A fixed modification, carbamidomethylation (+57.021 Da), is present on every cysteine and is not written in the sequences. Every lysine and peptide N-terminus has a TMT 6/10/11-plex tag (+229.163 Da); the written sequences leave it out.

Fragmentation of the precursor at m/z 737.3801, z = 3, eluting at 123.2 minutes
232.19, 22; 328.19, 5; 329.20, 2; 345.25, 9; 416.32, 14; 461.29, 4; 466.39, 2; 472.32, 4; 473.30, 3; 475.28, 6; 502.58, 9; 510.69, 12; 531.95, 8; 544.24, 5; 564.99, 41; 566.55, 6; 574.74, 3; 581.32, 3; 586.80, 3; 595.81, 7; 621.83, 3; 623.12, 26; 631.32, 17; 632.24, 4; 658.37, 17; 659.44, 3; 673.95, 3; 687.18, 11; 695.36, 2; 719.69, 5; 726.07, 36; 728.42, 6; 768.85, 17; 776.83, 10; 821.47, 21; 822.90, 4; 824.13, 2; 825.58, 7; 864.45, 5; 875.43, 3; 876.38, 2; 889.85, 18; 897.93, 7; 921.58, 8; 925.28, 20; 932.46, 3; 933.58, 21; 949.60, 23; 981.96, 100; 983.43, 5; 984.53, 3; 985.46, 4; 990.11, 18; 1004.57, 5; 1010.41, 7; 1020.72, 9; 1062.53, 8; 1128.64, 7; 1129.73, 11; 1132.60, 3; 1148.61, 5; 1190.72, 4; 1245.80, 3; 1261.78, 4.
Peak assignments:
* 232.19 = y2
* 345.25 = y3
* 416.32 = y4
* 658.37 = y6
* 821.47 = y7
* 949.60 = y8
* 475.28 = y8^2
* 1062.53 = y9
* 531.95 = y9^2
* 1190.72 = y10
* 595.81 = y10^2
* 673.95 = y12^2
* 864.45 = b5
* 921.58 = b6
* 1148.61 = b8
* 1261.78 = b9
* 631.32 = b9^2
* 695.36 = b10^2
* 776.83 = b11^2
* 897.93 = b13^2
* 933.58 = b14^2
* 990.11 = b15^2
* 328.19 = y3-17
* 932.46 = y8-17
* 659.44 = y6 13C
Candidate: MM(+15.99)QDLGVQIQYNQALGR
Probability: 75%
Could also be: M(+15.99)MQDLGVQIQYNQALGR (20%)
These differ only in where the modification sits.
Protein: dihydropyrimidine dehydrogenase (NADP(+)) (PAPYR_2780, A0ABQ8UP25); Neutral mass: 2209.118 Da

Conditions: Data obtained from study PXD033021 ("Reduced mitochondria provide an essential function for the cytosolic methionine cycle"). Sample origin: Paratrimastix pyriformis. Conditions of this sample: material: cells; tmt channels: differential centrifugation subcellular fractions (LOPIT). Peptides were produced with trypsin as the protease. Instrument used: Orbitrap Fusion. Fragmentation used: CID. MS2 resolution: low (0.5 m/z tolerance).